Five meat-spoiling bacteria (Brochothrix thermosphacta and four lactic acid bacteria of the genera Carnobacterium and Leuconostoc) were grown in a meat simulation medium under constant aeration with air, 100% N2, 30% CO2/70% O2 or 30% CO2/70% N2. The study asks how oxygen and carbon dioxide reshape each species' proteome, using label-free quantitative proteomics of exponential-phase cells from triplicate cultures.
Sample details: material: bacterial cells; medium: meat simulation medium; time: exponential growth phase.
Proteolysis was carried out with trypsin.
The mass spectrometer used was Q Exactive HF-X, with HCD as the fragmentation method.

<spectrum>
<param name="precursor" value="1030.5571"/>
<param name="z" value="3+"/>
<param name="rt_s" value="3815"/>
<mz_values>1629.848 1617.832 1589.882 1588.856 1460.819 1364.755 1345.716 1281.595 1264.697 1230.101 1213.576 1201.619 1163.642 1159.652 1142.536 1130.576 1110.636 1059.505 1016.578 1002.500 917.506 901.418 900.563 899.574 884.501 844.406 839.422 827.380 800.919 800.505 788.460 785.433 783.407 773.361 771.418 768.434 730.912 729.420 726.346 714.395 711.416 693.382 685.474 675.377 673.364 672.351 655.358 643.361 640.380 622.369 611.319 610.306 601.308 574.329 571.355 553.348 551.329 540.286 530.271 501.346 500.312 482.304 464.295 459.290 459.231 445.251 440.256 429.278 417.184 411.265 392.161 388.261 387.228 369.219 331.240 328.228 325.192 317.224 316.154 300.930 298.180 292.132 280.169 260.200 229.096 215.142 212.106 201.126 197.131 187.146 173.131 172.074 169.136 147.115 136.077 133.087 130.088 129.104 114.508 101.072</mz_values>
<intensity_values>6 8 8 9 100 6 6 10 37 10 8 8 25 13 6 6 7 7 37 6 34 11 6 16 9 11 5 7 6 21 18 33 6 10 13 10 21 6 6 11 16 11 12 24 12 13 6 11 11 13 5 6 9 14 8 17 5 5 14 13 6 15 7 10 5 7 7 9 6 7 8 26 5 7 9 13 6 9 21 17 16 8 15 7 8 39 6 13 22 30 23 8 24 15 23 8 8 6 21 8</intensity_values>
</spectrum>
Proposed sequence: TILTAASAGPNINNYQPVTFVEITDQALK
How sure: 99%
Mods: none
Formula: C138H221N35O45
Monoisotopic mass: 3088.6081 Da
Share of listed intensity explained: 56%
Cleavages seen: 19 of 28
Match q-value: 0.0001
Ions assigned: {"y1": 147.115, "y2": 260.200, "y3": 331.240, "y5": 574.329, "y6": 675.377, "y7": 788.460, "y8": 917.506, "y9": 1016.578, "y10": 1163.642, "y11": 1264.697, "y13": 1460.819, "y13^2": 730.912, "y14": 1588.856, "b2": 215.142, "b3": 328.228, "b4": 429.278, "b5": 500.312, "b6": 571.355, "b8": 729.420, "b12": 1110.636, "b16": 1629.848, "y1-H2O": 129.104, "y1-NH3": 130.088, "b2-H2O": 197.131, "b4-H2O": 411.265, "b5-H2O": 482.304, "b6-H2O": 553.348, "b7-H2O": 640.380, "b8-H2O": 711.416, "b9-H2O": 768.434, "a2": 187.146, "internal VT-CO": 173.131, "internal VT": 201.126, "internal PN": 212.106, "internal NN": 229.096, "internal PVT-H2O": 280.169, "internal YQ": 292.132, "internal PVT": 298.180, "internal PNI": 325.192, "internal NNY": 392.161, "internal PVTF": 445.251, "internal PVTFVE": 673.364, "imm. Q": 101.072, "imm. Y": 136.077}